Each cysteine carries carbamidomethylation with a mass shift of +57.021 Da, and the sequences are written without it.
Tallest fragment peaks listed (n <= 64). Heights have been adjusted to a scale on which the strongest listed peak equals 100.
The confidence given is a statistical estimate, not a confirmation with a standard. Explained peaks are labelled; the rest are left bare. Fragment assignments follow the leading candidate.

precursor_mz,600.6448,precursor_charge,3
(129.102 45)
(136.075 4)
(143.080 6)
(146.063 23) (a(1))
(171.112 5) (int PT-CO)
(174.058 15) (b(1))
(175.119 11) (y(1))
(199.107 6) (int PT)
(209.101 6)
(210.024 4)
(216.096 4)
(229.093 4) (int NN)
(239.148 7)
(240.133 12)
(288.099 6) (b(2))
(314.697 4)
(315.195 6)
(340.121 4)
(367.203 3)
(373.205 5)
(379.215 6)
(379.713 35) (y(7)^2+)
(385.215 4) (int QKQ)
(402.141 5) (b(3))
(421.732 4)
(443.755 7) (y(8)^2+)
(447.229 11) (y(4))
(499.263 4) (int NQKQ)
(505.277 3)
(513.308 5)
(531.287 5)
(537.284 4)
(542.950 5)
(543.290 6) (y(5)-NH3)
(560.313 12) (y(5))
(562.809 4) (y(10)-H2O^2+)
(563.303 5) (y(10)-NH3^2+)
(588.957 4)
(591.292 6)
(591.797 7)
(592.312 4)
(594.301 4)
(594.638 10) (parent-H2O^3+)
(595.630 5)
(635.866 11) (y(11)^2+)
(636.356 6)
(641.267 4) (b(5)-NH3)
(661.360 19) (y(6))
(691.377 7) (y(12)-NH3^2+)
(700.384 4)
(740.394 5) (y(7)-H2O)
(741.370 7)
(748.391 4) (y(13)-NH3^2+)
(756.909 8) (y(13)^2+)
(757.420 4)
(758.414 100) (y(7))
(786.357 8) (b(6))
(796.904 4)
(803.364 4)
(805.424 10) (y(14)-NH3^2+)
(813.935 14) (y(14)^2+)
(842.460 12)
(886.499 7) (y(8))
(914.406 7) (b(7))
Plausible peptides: {"[Acetyl]-MNNQKQQKPTLSGQR": "near certain, 99%"}
Modifications: acetylation on the N-terminus
Elemental formula: C73H126N26O25S
Share of listed intensity explained: 64%
Bond coverage: 11 of 14
Observed mass: 1798.913 Da
Residues the ladder does not order: K5-Q6, S12-Q14

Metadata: Species listed for the study: Homo sapiens and Mus musculus. For digestion, trypsin was used. What were the spectra measured on? Q Exactive.